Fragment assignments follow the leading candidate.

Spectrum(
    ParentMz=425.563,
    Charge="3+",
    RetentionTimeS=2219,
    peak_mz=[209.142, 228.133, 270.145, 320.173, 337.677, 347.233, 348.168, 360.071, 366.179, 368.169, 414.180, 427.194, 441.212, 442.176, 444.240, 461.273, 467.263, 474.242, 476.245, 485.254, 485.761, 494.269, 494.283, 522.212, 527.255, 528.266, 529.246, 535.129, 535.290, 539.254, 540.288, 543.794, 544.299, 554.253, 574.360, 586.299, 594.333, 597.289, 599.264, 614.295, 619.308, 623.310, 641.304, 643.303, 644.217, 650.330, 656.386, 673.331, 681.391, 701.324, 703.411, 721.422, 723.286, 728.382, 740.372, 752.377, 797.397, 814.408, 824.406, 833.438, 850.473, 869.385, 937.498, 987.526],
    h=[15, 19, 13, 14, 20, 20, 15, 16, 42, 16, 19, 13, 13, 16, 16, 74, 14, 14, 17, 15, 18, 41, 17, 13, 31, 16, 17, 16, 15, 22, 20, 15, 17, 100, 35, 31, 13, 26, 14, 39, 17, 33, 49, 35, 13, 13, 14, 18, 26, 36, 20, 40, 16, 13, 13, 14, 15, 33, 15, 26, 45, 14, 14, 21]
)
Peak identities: y3 +LSK (347.233); y4 +N (461.273); y5 +I (574.360); y6 +F (721.422); y7 +E (850.473); y8 +H (987.526); y8++ (494.269); y9++ +V (543.794); y10++ +T (594.333); b5 (554.253); b6 +F (701.324); b7 +I (814.408); y4-NH3 (444.240); y6-H2O (703.411); y7-NH3 (833.438); y8-H2O++ (485.254); y8-NH3++ (485.761); y9-NH3++ (535.290); b3-H2O (270.145); a6 (673.331); int. IN (228.133); int. VHE-H2O (348.168); int. VHE (366.179); int. HEF (414.180); y9++ iso1 (544.299)
Likeliest peptide: STVHEFINLSK
Posterior probability: 50%
Alternative assignments: STVHEFLNLSK, 50%
Mass alone cannot separate the I and L versions.
Precursor neutral mass: 1273.667 Da

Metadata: The sample analysed here came from Adineta vaga. Sample conditions: material: whole animal soluble protein extract. Proteolysis: trypsin. Spectrometer: timsTOF Pro.